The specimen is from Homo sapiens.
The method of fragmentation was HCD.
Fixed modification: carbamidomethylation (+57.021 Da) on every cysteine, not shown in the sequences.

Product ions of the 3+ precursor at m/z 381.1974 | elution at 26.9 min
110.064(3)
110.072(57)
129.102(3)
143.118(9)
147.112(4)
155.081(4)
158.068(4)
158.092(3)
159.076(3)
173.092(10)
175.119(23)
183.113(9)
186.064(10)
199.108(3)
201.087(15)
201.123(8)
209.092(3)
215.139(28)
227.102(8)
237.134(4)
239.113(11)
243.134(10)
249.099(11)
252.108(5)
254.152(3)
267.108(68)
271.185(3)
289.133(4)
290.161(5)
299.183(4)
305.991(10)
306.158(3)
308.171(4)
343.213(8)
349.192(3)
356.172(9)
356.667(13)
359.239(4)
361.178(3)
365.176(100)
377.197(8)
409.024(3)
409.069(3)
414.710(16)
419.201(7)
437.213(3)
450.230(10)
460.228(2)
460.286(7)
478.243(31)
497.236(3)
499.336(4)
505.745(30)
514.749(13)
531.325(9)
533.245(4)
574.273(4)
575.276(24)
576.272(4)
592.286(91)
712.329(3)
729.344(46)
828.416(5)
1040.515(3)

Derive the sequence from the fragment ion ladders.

For the precursor at m/z 381.1974 in charge state 3+, the neutral mass is 1140.570 Da.

y ladder, read from the C-terminal end, beginning with water plus a proton (19.018):
y1 175.119: +156.101 = R
y2 306.158: +131.039 = M
y3 377.197: +71.039 = A
y4 478.243: +101.046 = T
y5 592.286: +114.043 = N
y6 729.344: +137.058 = H
y7 828.416: +99.072 = V
Intact peptide (MH+) less the final y ion: 313.16 = an open gap

From these steps alone: <313.16>VHNTAMR.

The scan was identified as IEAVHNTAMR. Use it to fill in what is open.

Gap 313.16 -> IEA (313.164)
Calculated mass 1140.571 Da; observed 1140.570 Da.

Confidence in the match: 0.99
Annotated peaks: 175.119 y(1), 306.158 y(2), 377.197 y(3), 478.243 y(4), 592.286 y(5), 729.344 y(6), 365.176 y(6)++, 828.416 y(7), 414.710 y(7)++, 450.230 y(8)++, 514.749 y(9)++, 243.134 b(2), 158.092 y(1)-NH3, 289.133 y(2)-NH3, 574.273 y(5)-H2O, 356.172 y(6)-H2O++, 356.667 y(6)-NH3++, 505.745 y(9)-H2O++, 215.139 a(2), 155.081 int TA-H2O, 173.092 int TA, 201.087 int EA, 237.134 int VH, 252.108 int HN, 308.171 int AVH, 437.213 int EAVH, 110.072 Imm-H